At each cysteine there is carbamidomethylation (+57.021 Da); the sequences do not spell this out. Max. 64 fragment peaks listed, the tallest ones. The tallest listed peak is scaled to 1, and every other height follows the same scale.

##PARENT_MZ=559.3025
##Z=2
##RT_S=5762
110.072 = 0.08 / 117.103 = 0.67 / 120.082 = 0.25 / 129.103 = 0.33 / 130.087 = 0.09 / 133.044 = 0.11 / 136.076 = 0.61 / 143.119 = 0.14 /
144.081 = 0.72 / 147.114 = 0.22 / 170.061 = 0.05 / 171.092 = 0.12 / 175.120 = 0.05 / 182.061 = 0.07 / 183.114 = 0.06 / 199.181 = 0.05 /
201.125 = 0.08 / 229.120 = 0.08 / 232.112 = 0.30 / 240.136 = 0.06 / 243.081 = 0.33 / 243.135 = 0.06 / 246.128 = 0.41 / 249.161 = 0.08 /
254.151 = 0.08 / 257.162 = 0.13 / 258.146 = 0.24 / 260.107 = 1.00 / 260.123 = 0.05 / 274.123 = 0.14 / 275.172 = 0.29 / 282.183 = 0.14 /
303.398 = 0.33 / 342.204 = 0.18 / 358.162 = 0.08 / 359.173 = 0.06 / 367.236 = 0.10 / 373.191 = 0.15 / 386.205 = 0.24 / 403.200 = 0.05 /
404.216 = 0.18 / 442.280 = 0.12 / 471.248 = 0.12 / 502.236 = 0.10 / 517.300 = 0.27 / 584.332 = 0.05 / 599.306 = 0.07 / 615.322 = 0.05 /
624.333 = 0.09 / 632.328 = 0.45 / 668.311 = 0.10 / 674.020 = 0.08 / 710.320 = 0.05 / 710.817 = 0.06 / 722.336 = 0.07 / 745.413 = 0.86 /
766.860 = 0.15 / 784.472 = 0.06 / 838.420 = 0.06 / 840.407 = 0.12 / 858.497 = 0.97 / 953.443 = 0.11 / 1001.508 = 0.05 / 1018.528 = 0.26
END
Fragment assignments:
147.114: y1 +K
275.172: y2 +Q
404.216: y3 +E
517.300: y4 +I
632.328: y5 +D
745.413: y6 +L
858.497: y7 +I
1018.528: y8 +C
260.107: b2 +VC
373.191: b3 +I
129.103: y1-H2O
130.087: y1-NH3
257.162: y2-H2O
258.146: y2-NH3
386.205: y3-H2O
1001.508: y8-NH3
232.112: a2
201.125: internal-LD-CO
229.120: internal-LD
243.135: internal-IE
246.128: internal-CI-CO
274.123: internal-CI
342.204: internal-ILD
358.162: internal-DIE
471.248: internal-LDIE
502.236: internal-CILD
133.044: imm. C(cam)
Best hit: VCILDIEQK - confident, 99%
Modified residues: only the fixed ones | Molecular formula: C48H84N12O16S | Theoretical neutral mass: 1116.5849 Da | Error: +5.0 ppm | Explained intensity: 58% | Protein match: Guanylate kinase (oya, Q9VTB3) | Species: Drosophila melanogaster | Order taken from the database: none

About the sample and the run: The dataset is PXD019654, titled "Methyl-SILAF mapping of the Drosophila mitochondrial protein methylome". The sample material stems from Drosophila melanogaster. Proteolysis: trypsin. Fragmented by HCD.